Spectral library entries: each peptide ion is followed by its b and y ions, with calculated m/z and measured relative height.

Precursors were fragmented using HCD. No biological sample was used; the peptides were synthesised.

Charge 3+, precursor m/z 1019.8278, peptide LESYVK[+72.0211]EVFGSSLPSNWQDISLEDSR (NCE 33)
175.119/0.22 y1
243.134/0.17 b2
262.151/0.72 y2
330.166/0.27 b3
377.178/0.20 y3
493.229/0.04 b4
506.221/0.21 y4
592.298/0.10 b5
619.305/0.12 y5
624.796/0.03 y10++
706.337/0.76 y6
773.860/0.36 y13++
792.414/0.11 b6
819.421/0.49 y7
921.456/0.21 b7
934.448/0.61 y8
1019.479/0.23 y18++
1020.525/0.29 b8
1062.506/0.59 y9
1062.518/0.59 b18++
1167.593/0.10 b9
1224.615/0.07 b10
1248.585/0.30 y10
1362.628/0.19 y11
1449.661/0.15 y12
1546.713/1.00 y13

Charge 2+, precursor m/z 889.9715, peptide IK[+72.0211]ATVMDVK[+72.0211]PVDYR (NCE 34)
175.119/0.12 y1
314.207/0.50 b2
338.182/1.00 y2
385.245/0.24 b3
453.209/0.04 y3
486.292/0.07 b4
585.361/0.02 b5
649.330/0.43 y5
802.916/0.14 b13++
831.428/0.02 b7
849.446/0.17 y6
948.515/0.30 y7
1063.542/0.25 y8
1194.582/0.50 y9
1293.651/0.18 y10
1394.698/0.27 y11
1465.736/0.48 y12
1604.824/0.05 b13

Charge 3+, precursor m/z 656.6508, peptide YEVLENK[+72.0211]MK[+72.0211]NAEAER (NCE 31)
175.119/0.75 y1
188.103/0.08 y3++
293.113/0.72 b2
304.162/0.19 y2
345.164/0.26 y6++
375.199/0.71 y3
392.182/0.43 b3
445.222/0.28 y7++
474.737/0.02 b7++
504.241/0.47 y4
505.266/0.06 b4
510.743/0.04 y8++
575.278/0.34 y5
610.801/0.05 y9++
634.308/0.10 b5
667.822/0.11 y10++
689.321/0.70 y6
748.351/0.09 b6
788.885/0.01 y12++
832.895/0.01 b13++
889.437/1.00 y7
948.467/0.16 b7
1020.478/0.27 y8
1079.508/0.09 b8

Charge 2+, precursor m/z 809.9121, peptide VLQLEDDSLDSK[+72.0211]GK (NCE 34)
147.113/0.49 y1
204.134/0.28 y2
213.160/0.57 b2
341.218/0.67 b3
404.250/0.32 y3
491.282/0.54 y4
606.309/0.60 y5
719.393/0.31 y6
806.425/0.54 y7
921.452/0.40 y8
1036.479/0.61 y9
1165.522/0.94 y10
1278.606/1.00 y11
1406.665/0.19 y12

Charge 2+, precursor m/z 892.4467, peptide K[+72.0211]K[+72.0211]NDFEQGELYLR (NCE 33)
175.119/0.28 y1
288.203/0.17 y2
401.239/0.31 b2
451.266/0.16 y3
515.282/0.09 b3
564.350/0.21 y4
630.309/0.11 b4
693.393/0.05 y5
750.414/0.29 y6
777.378/0.09 b5
878.473/0.31 y7
1007.516/0.38 y8
1154.584/0.45 y9
1269.611/0.33 y10
1383.654/1.00 y11
1583.770/0.18 y12

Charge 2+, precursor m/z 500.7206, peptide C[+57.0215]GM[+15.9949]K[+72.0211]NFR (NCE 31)
175.119/0.79 y1
218.059/0.01 b2
318.677/0.08 y4++
322.187/0.70 y2
392.195/0.22 y5++
420.705/0.13 y6++
436.230/1.00 y3
565.211/0.01 b4
636.346/0.98 y4
679.254/0.01 b5
783.382/0.25 y5
840.403/0.31 y6

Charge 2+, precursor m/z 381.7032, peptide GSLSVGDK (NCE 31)
145.061/0.26 b2
147.113/0.24 y1
209.618/0.01 y4++
253.134/0.02 y5++
258.145/0.05 b3
262.140/0.15 y2
309.676/0.10 y6++
319.161/0.36 y3
345.177/0.04 b4
353.193/0.02 y7++
418.230/0.32 y4
501.267/0.01 b6
505.262/1.00 y5
616.294/0.01 b7
618.346/0.45 y6
705.378/0.01 y7

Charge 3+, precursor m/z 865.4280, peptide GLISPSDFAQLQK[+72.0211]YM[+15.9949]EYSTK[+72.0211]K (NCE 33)
147.113/1.00 y1
171.113/0.53 b2
284.197/0.48 b3
347.229/0.32 y2
371.229/0.24 b4
535.309/0.36 y4
698.372/0.13 y5
827.415/0.24 y6
974.450/0.24 y7
1016.505/0.17 b10
1030.488/0.24 b17++
1137.513/0.43 y8
1337.629/0.20 y9

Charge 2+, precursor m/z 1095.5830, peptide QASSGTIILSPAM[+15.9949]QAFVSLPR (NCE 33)
175.119/0.78 y1
200.103/0.59 b2
272.172/1.00 y2
287.135/0.32 b3
385.256/0.26 y3
472.288/0.65 y4
532.236/0.31 b6
645.320/0.21 b7
718.425/0.25 y6
917.520/0.46 y8
1055.573/0.18 b11
1064.556/0.18 y9
1232.646/0.51 y11
1319.678/0.42 y12
1432.762/0.33 y13

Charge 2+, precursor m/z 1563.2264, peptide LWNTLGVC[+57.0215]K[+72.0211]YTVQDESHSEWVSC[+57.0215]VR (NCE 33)
175.119/0.78 y1
300.171/1.00 b2
414.214/0.62 b3
515.261/0.65 b4
784.435/0.28 b7

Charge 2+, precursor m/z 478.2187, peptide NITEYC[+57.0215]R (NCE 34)
175.119/0.17 y1
228.134/0.08 b2
329.182/0.02 b3
335.150/0.04 y2
498.213/0.22 y3
627.255/0.20 y4
728.303/1.00 y5
841.387/0.02 y6

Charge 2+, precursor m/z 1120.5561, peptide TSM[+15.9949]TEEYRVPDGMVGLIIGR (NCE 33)
175.119/0.22 y1
189.087/0.02 b2
232.140/0.06 y2
336.122/0.02 b3
345.224/0.08 y3
437.170/0.01 b4
458.309/0.04 y4
571.393/0.02 y5
628.414/0.05 y6
727.482/0.03 y7
773.432/0.14 y14++
835.363/0.02 b15++
837.953/0.05 y15++
902.475/0.04 y16++
915.544/1.00 y9
952.999/0.04 y17++
1014.420/0.02 b8
1127.624/0.37 y11
1226.693/0.10 y12
1325.568/0.12 b11